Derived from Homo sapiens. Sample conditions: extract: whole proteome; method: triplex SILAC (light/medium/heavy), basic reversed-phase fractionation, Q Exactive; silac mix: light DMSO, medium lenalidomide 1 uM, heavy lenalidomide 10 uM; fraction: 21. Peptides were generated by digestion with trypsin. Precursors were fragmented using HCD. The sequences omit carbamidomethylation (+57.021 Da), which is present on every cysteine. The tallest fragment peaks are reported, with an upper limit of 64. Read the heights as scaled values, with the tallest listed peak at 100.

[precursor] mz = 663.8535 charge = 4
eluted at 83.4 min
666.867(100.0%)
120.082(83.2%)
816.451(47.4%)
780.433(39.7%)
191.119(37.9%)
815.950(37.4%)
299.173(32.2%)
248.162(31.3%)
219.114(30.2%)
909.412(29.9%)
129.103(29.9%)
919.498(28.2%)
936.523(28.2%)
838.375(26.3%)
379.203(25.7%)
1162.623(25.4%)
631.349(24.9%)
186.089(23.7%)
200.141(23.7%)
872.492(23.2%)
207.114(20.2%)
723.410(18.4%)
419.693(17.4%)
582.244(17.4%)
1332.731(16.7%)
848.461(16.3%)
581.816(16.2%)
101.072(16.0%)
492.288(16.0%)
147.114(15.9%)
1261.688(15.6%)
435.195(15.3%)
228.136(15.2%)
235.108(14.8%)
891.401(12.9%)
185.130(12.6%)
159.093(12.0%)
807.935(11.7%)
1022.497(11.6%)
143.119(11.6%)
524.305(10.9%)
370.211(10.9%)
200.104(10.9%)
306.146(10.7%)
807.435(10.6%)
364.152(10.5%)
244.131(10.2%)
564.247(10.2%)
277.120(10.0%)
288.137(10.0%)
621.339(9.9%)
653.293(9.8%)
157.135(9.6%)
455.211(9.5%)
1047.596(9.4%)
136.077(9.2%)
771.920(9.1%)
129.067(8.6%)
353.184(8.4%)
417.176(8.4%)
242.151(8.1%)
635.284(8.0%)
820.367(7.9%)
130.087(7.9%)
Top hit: FASFEAQGALANIAVDKANLEIMTK
Match confidence: firm
Cleavages seen: 19 of 24
Species: Homo sapiens
Order taken from the database: F1-A2, F4-A6, N19-E21
Ion assignments:
666.87: y12^2+
120.08: immonium F
816.45: y15^2+ M+1
780.43: y14^2+
191.12: a2
815.95: y15^2+
299.17: int. LAN
248.16: y2
219.11: b2
909.41: b9
129.10: y1-H2O
919.50: y8
936.52: y18^2+
838.38: b8
379.20: y3
1162.62: y10
631.35: y11^2+
186.09: int. QG
200.14: int. KA
872.49: y16^2+
207.11: int. SF-CO
723.41: y13^2+
1332.73: y12
848.46: y7
581.82: y10^2+
101.07: immonium Q
492.29: y4
147.11: y1
1261.69: y11
228.14: int. NI
235.11: int. SF
891.40: b9-H2O
185.13: int. AL
807.94: y15-NH3^2+ M+1
1022.50: b10
524.31: y9^2+
370.21: int. QGAL
200.10: int. AQ
306.15: b3
807.44: y15-NH3^2+
364.15: int. SFE
244.13: int. DK
564.25: b5-H2O
277.12: int. FE
288.14: b3-H2O
653.29: b6
157.14: int. AL-CO
1047.60: y9
771.92: y14-NH3^2+
129.07: int. GA
242.15: int. GAL
635.28: b6-H2O
820.37: b8-H2O
130.09: y1-NH3